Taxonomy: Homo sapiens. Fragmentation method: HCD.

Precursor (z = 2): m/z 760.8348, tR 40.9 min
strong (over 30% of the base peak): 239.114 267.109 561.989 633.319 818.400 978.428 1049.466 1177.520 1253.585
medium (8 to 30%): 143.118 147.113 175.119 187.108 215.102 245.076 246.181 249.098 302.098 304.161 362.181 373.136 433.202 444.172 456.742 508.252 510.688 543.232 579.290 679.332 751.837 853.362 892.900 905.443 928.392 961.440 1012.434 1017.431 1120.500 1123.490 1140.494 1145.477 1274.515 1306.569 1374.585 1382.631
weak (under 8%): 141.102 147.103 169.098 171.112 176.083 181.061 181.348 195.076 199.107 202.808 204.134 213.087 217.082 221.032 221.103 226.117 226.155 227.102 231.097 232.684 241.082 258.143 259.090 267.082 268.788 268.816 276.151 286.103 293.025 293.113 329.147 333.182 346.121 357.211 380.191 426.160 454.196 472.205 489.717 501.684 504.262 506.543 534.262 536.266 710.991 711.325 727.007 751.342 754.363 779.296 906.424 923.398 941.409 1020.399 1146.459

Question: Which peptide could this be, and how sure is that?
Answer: VDEGAAC[+57.0215]GQSLEER
Assignment confidence: confident

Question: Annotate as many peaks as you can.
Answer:
ion	m/z
y_1	175.119
a_2	187.108
b_2	215.102
int DEG	302.098
y_2	304.161
int EGAA	329.147
int DEGA	373.136
y_3	433.202
b_5-H2O	454.196
b_5	472.205
y_8++	489.717
y_5	633.319
precursor-H2O++	751.837
y_7	818.400
y_8	978.428
y_9	1049.466
y_10	1120.500
y_11	1177.520
y_12	1306.569